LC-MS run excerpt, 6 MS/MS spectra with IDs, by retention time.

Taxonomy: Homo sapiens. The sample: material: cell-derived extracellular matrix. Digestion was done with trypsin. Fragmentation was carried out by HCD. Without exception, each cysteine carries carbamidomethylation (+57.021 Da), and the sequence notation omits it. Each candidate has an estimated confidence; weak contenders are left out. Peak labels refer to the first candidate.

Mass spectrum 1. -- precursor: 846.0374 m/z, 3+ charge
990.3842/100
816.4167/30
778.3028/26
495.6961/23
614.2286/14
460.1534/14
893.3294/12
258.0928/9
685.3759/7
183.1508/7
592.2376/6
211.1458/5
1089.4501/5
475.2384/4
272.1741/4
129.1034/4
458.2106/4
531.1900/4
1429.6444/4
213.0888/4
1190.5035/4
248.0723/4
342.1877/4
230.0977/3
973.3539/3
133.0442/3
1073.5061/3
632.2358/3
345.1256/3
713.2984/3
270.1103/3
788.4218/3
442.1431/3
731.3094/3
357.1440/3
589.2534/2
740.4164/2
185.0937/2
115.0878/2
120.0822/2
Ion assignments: 990.3842 is y8, 816.4167 is b7, 778.3028 is y6, 495.6961 is y8^2, 460.1534 is int. PCSN(+0.98), 893.3294 is y7, 258.0928 is int. CP, 685.3759 is b6, 592.2376 is y4, 211.1458 is b2-17, 1089.4501 is y9, 475.2384 is b4, 272.1741 is y2, 458.2106 is b4-17, 531.1900 is int. PCSN(+0.98)A, 1429.6444 is b13-18, 213.0888 is int. PD, 1190.5035 is y10, 248.0723 is int. SC, 342.1877 is int. PIM, 230.0977 is int. CP-28, 973.3539 is y8-17, 133.0442 is imm(C(cam)), 1073.5061 is b9, 632.2358 is int. PCSN(+0.98)AT, 345.1256 is int. SCP, 270.1103 is int. PDG, 788.4218 is a7, 185.0937 is int. PD-28
Peptide candidates:
* KVSCPIMPCSN(+0.98)ATVPDGECCPR	very high, 99%
Error: +8.6 ppm; Bond coverage: 11 of 21; Source protein: Thrombospondin-1 (THBS1, P07996); Neutral mass: 2535.090 Da

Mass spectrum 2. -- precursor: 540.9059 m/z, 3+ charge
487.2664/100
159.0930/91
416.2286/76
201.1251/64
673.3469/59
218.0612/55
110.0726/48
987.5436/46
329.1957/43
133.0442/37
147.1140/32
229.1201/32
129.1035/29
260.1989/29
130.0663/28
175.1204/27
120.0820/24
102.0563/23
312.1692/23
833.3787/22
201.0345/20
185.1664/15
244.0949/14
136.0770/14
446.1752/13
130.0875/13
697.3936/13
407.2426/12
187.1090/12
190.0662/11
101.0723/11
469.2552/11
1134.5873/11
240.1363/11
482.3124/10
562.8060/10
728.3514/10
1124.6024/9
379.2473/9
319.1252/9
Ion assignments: 487.2664 is y5, 159.0930 is imm(W), 416.2286 is y4, 201.1251 is int. ID-28, 673.3469 is y6, 218.0612 is b2, 329.1957 is y3, 133.0442 is imm(C(cam)), 229.1201 is int. ID, 175.1204 is y1, 102.0563 is imm(E), 312.1692 is y3-17, 833.3787 is y7, 244.0949 is int. NE, 446.1752 is b4, 190.0662 is a2, 469.2552 is y5-18
Peptide candidates:
* GCIDVNECWASPGR	very high, 99%
Error: +8.5 ppm; Bond coverage: 8 of 13; Source protein: Fibulin-2 (FBLN2, P98095); Neutral mass: 1619.696 Da

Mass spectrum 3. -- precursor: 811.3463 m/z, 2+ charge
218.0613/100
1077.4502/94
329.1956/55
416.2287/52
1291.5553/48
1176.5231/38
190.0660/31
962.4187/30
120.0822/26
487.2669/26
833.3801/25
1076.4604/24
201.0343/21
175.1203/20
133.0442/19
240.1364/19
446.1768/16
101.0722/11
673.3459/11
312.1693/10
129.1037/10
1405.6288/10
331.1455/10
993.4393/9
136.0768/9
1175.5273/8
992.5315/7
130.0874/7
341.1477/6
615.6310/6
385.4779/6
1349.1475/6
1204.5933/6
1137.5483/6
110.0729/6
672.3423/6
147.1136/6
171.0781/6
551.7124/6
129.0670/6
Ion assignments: 218.0613 is b2, 1077.4502 is y9, 329.1956 is y3, 416.2287 is y4, 1291.5553 is y11, 1176.5231 is y10, 190.0660 is a2, 962.4187 is y8, 487.2669 is y5, 833.3801 is y7, 175.1203 is y1, 133.0442 is imm(C(cam)), 446.1768 is b4, 673.3459 is y6, 312.1693 is y3-17, 331.1455 is b3
Peptide candidates:
* GCIDVN(+0.98)ECWASPGR	very high, 99%
Error: +7.4 ppm; Bond coverage: 11 of 13; Source protein: Fibulin-2 (FBLN2, P98095); Neutral mass: 1620.678 Da

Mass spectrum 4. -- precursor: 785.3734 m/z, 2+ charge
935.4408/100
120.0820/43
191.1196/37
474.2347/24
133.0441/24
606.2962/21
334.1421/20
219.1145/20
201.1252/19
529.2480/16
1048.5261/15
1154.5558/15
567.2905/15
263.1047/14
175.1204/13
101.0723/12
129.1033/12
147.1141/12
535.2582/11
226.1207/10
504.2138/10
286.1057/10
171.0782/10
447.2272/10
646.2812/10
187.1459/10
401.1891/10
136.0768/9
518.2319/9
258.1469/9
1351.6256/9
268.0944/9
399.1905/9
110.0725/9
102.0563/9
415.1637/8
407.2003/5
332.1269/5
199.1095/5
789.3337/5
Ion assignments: 935.4408 is y8, 120.0820 is imm(F), 191.1196 is a2, 606.2962 is y5, 334.1421 is b3, 219.1145 is b2, 529.2480 is int. PTMAQ, 1048.5261 is y9, 263.1047 is int. FN(+0.98), 101.0723 is imm(Q), 129.1033 is y1-18, 147.1141 is y1, 535.2582 is y4, 504.2138 is b5-18, 401.1891 is int. PTMA, 518.2319 is y4-17, 258.1469 is y2-18, 1351.6256 is y12, 102.0563 is imm(E), 407.2003 is y3, 199.1095 is int. PT
Peptide candidates:
* AFN(+0.98)STLPTMAQMEK	very high, 99%
Error: +6.9 ppm; Bond coverage: 8 of 13; Source protein: CD44 antigen (CD44, P16070); Neutral mass: 1568.732 Da

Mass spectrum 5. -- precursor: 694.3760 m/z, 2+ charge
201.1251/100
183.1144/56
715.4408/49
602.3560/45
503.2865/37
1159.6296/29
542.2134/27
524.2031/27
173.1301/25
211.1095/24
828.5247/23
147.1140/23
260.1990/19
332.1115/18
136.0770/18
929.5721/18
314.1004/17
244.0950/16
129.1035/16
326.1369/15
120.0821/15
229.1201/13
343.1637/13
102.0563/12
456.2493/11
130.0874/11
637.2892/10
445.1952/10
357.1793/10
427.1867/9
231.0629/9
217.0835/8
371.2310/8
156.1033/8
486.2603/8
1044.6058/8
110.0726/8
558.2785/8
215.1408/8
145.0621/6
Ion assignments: 201.1251 is a2, 715.4408 is y6, 602.3560 is y5, 503.2865 is y4, 1159.6296 is y10, 542.2134 is b5-18, 211.1095 is b2-18, 828.5247 is y7, 147.1140 is y1, 260.1990 is y2, 332.1115 is int. N(+0.98)DT, 929.5721 is y8, 314.1004 is int. N(+0.98)DT-18, 244.0950 is int. NE, 129.1035 is y1-18, 326.1369 is b3-18, 229.1201 is b2, 343.1637 is int. VNE, 102.0563 is a1, 456.2493 is int. LVNE, 130.0874 is y1-17, 445.1952 is int. N(+0.98)DTL, 357.1793 is int. NEL, 231.0629 is int. N(+0.98)D, 217.0835 is int. DT, 371.2310 is y3-18, 486.2603 is y4-17, 1044.6058 is y9, 215.1408 is int. TL
Peptide candidates:
* EVN(+0.98)DTLLVNELK	very high, 99%
Error: +9.5 ppm; Bond coverage: 9 of 11; Source protein: Periostin (POSTN, Q15063); Neutral mass: 1386.737 Da

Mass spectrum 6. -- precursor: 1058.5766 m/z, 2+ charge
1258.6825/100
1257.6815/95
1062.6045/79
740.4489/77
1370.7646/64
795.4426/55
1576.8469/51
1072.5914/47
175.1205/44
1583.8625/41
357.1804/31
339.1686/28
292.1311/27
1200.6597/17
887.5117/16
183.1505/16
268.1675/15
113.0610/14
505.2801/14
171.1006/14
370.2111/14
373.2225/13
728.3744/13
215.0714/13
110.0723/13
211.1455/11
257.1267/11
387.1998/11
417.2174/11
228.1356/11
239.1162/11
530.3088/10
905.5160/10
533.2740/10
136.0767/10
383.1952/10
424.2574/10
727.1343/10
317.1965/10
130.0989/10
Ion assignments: 1258.6825 is y14 13C, 1257.6815 is y14, 740.4489 is y8, 1370.7646 is y15, 1072.5914 is y11, 175.1205 is y1, 1583.8625 is y18, 292.1311 is b3, 1200.6597 is y13, 887.5117 is y9, 183.1505 is int. PL-28, 268.1675 is int. PLG, 505.2801 is a6, 728.3744 is b9-18, 211.1455 is int. PL, 257.1267 is int. AGQ, 228.1356 is int. GLG, 530.3088 is y6, 533.2740 is b6, 136.0767 is imm(Y), 424.2574 is int. PLGGV, 317.1965 is y3
Peptide candidates:
* YGAAGLGGVLGGAGQFPLGGVAAR	high, 90%
Error: +7.6 ppm; Bond coverage: 11 of 23; Source protein: Elastin (ELN, P15502); Neutral mass: 2115.139 Da